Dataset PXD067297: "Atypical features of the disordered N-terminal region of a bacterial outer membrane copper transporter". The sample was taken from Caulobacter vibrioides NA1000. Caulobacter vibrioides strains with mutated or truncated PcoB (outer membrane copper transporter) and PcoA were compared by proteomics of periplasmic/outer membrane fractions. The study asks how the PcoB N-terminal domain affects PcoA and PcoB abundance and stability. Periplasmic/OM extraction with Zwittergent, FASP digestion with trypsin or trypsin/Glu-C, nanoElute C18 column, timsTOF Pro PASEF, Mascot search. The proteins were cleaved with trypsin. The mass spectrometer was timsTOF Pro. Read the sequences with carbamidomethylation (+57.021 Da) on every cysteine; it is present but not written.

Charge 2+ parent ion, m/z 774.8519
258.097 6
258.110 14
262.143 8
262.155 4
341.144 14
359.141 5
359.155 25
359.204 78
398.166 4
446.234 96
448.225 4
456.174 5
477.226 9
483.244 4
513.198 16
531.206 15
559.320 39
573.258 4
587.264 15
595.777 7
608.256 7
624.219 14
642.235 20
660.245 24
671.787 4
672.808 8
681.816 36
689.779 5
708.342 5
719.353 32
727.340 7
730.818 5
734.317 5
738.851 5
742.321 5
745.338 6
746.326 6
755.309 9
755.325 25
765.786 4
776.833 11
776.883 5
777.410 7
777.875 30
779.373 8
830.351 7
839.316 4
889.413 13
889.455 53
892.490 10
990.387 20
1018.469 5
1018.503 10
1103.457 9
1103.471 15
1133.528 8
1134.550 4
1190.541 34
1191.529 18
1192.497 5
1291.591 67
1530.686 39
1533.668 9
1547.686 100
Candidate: GEATGDEIGCISPSR, probability 0.99
Modified residues: only the fixed ones; Elemental formula: C61H101N19O26S; Monoisotopic mass: 1547.6886 Da; Precursor mass error: +0.4 ppm; Share of listed intensity explained: 63%; Cleavages seen: 11 of 14; Order not fixed by the main ion series: G1-E2, I8-G9, S14-R15
Ions assigned:
y2	262.155
y3	359.204
y4	446.234
y5	559.320
y6	719.353
y8	889.455
y9	1018.503
y10	1133.528
y11	1190.541
y11++	595.777
y12	1291.591
y13++	681.816
b3	258.110
b4	359.155
b6	531.206
b7	660.245
b9	830.351
b10	990.387
b11	1103.471
y11-NH3++	587.264
y13-H2O++	672.808
b4-H2O	341.144
b5-H2O	398.166
b6-H2O	513.198
b7-H2O	642.235
b8-H2O	755.325